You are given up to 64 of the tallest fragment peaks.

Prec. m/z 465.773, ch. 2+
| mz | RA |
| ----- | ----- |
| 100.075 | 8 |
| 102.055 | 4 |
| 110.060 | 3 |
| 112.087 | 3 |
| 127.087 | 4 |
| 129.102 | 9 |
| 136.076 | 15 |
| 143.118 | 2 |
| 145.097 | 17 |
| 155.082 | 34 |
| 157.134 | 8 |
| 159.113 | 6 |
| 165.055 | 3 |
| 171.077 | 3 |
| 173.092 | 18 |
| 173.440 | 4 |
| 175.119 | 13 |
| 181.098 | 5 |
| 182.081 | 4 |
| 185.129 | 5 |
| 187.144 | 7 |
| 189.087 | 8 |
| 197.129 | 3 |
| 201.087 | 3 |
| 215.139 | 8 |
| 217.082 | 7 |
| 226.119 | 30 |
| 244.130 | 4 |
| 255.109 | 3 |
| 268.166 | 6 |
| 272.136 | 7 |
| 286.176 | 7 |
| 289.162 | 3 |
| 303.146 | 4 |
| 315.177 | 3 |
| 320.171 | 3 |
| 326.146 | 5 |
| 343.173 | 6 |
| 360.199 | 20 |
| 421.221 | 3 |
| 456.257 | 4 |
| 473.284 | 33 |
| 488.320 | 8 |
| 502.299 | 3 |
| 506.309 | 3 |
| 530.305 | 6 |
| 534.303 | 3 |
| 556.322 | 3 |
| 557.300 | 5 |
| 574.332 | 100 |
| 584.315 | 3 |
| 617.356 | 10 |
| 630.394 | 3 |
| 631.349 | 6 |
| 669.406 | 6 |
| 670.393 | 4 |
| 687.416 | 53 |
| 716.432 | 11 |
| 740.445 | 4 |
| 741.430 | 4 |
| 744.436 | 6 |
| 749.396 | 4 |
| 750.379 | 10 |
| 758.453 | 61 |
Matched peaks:
  175.119 y1
  289.162 y2
  360.199 y3
  473.284 y4
  574.332 y5
  687.416 y6
  758.453 y7
  173.092 b2
  244.130 b3
  272.136 y2-NH3
  343.173 y3-NH3
  456.257 y4-NH3
  556.322 y5-H2O
  557.300 y5-NH3
  669.406 y6-H2O
  670.393 y6-NH3
  740.445 y7-H2O
  741.430 y7-NH3
  155.082 b2-H2O
  226.119 b3-H2O
  145.097 a2
  157.134 internal-AL-CO
  185.129 internal-AL
  187.144 internal-LT-CO
  197.129 internal-LT-H2O
  215.139 internal-LT
  268.166 internal-TAL-H2O
  286.176 internal-TAL
  112.087 imm. R-NH3
Proposed peptide: ATALTLANR, 0.99
Mods: none | Monoisotopic mass: 929.5294 Da | Backbone bonds with an ion: 7 of 8 | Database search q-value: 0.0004 | Precursor neutral mass: 929.531 Da | Order not shown by the fragments: A1-T2

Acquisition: Sample from Homo sapiens. The spectra come from peptides that were not subjected to protease digestion. Instrument used: Orbitrap Fusion.